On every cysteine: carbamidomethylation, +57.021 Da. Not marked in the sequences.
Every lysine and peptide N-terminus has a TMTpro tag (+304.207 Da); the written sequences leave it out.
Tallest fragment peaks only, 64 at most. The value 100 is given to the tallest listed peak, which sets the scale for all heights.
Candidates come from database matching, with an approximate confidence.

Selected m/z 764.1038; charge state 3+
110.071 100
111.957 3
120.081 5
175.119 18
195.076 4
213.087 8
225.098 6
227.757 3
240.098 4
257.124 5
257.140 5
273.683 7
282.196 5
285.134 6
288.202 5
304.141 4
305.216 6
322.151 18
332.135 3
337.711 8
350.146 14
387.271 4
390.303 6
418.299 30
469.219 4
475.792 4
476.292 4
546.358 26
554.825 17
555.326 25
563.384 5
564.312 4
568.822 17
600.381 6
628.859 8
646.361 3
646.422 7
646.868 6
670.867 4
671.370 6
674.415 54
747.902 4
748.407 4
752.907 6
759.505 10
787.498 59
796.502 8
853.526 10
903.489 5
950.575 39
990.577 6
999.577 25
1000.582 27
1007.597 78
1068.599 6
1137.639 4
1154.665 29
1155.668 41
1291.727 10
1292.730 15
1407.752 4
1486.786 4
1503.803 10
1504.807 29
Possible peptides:
#1 IQQLPDHFGPGPVNVVLR [almost certain]
Modifications: only the fixed ones
Formula: C99[13C]7H169N27[15N]2O27
Monoisotopic mass: 2289.2918 Da
Bonds covered: 14 of 17
Organism: Homo sapiens
Measured neutral mass: 2289.290 Da
Annotated peaks:
110.071 100 imm. H
111.957 3 n/a
120.081 5 imm. F
175.119 18 y1
195.076 4 n/a
213.087 8 internal PD
225.098 6 n/a
227.757 3 n/a
240.098 4 n/a
257.124 5 internal QQ
257.140 5 internal HF-CO
273.683 7 n/a
282.196 5 n/a
285.134 6 internal HF
288.202 5 y2
304.141 4 n/a
305.216 6 intact tag
322.151 18 n/a
332.135 3 n/a
337.711 8 n/a
350.146 14 internal PDH
387.271 4 y3
390.303 6 a1
418.299 30 b1
469.219 4 n/a
475.792 4 y9^2
476.292 4 y9^2 iso1
546.358 26 b2
554.825 17 n/a
555.326 25 n/a
563.384 5 n/a
564.312 4 internal PGPVNV
568.822 17 b7^2
600.381 6 y5
628.859 8 n/a
646.361 3 y12^2
646.422 7 a3
646.868 6 n/a
670.867 4 b9^2
671.370 6 b9^2 iso1
674.415 54 b3
747.902 4 b11^2
748.407 4 b11^2 iso1
752.907 6 n/a
759.505 10 a4
787.498 59 b4
796.502 8 y7
853.526 10 y8
903.489 5 n/a
950.575 39 y9
990.577 6 y10-NH3
999.577 25 b6
1000.582 27 b6 iso1
1007.597 78 y10
1068.599 6 n/a
1137.639 4 y11-NH3
1154.665 29 y11
1155.668 41 y11 iso1
1291.727 10 y12
1292.730 15 y12 iso1
1407.752 4 n/a
1486.786 4 y14-NH3
1503.803 10 y14
1504.807 29 n/a

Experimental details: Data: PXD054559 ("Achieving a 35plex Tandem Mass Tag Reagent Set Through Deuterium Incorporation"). The sample originates from Homo sapiens. Sample details: material: cells. The protease here was trypsin. For these spectra the fragmentation method was HCD.